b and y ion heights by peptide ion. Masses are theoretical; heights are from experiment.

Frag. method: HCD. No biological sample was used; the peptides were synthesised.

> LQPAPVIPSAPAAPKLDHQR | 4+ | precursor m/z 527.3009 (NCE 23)
175.119	1	y1+
242.150	13	b2+
266.152	1	y6+++
378.212	5	y10+++
401.891	1	y11+++
410.240	2	b4+
440.236	2	y3+
447.251	1	y7++
463.253	67	y13+++
500.948	4	y14+++
507.293	3	b5+
566.321	10	y16+++
566.815	17	y10++
602.333	6	y11++
606.361	38	b6+
622.351	11	y18+++
645.849	9	y12++
668.347	2	y5+
694.376	100	y13++
719.445	13	b7+
750.918	3	y14++
848.978	4	y16++

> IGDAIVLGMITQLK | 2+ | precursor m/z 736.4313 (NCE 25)
147.113	5	y1+
171.113	2	b2+
260.197	5	y2+
286.140	14	b3+
357.177	52	b4+
388.255	6	y3+
470.261	36	b5+
489.303	16	y4+
558.346	1	y10++
569.329	45	b6+
602.387	9	y5+
679.889	1	y13++
682.413	22	b7+
733.428	13	y6+
739.435	4	b8+
790.449	100	y7+
870.475	6	b9+
903.533	75	y8+
983.559	4	b10+
1002.602	90	y9+
1084.607	1	b11+
1115.686	18	y10+
1186.723	4	y11+
1212.666	2	b12+
1301.750	2	y12+
1325.750	2	b13+
1358.771	4	y13+

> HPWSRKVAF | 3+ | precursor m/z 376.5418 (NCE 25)
166.086	57	y1+
235.119	7	b2+
237.123	7	y2+
446.251	12	b7++
447.253	7	y7++
481.770	26	b8++
495.780	100	y8++
707.420	12	y6+
893.499	7	y7+

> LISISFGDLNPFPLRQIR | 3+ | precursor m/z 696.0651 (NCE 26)
175.119	2	y1+
227.175	20	b2+
314.207	10	b3+
427.292	1	b4+
513.814	1	y8++
514.324	3	b5+
570.835	1	y9++
627.378	6	y10++
684.891	2	y11++
713.402	24	y12++
786.936	22	y13++
830.452	64	y14++
833.440	1	b8+
886.994	13	y15++
930.510	100	y16++
987.052	3	y17++